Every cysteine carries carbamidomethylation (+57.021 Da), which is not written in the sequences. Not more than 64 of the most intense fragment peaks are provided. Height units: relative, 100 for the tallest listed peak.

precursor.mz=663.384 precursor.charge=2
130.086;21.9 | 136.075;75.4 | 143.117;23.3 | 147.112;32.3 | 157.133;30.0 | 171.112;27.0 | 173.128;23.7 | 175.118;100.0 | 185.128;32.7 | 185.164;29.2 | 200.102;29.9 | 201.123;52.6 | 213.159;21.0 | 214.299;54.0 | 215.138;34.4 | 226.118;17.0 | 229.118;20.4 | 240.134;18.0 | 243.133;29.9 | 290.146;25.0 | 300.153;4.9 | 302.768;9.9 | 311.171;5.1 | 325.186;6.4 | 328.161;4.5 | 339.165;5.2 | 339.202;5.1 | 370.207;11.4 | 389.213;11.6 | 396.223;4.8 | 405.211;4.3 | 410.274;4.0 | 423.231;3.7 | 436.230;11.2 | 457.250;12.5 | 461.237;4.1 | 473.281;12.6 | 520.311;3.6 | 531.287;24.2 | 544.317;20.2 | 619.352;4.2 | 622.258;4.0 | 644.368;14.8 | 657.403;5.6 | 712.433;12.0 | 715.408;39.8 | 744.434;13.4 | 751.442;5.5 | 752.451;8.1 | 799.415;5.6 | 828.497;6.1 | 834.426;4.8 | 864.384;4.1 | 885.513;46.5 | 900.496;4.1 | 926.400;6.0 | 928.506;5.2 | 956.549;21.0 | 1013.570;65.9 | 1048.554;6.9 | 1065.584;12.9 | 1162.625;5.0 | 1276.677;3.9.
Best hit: GAALGAGLALAAVDR [very strong]
Mods: none
Theoretical neutral mass: 1324.7463 Da
Share of listed intensity explained: 34%
Cleavages seen: 11 of 14
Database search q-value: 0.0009
Neutral mass: 1324.753 Da
Peak identities: 175.118 (y1), 200.102 (b3), 290.146 (y2), 370.207 (b5), 389.213 (y3), 423.231 (b6-18), 531.287 (y5), 644.368 (y6), 715.408 (y7), 828.497 (y8), 885.513 (y9), 956.549 (y10), 1013.570 (y11)

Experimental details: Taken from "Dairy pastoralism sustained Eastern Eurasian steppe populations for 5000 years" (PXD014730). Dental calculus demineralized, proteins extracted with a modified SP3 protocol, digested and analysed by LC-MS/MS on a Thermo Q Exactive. Recorded for this sample: organism: Homo sapiens (ancient); material: dental calculus; extract: demineralized, SP3 protein extraction. The protein sample was treated with trypsin for digestion. The data come from Q Exactive.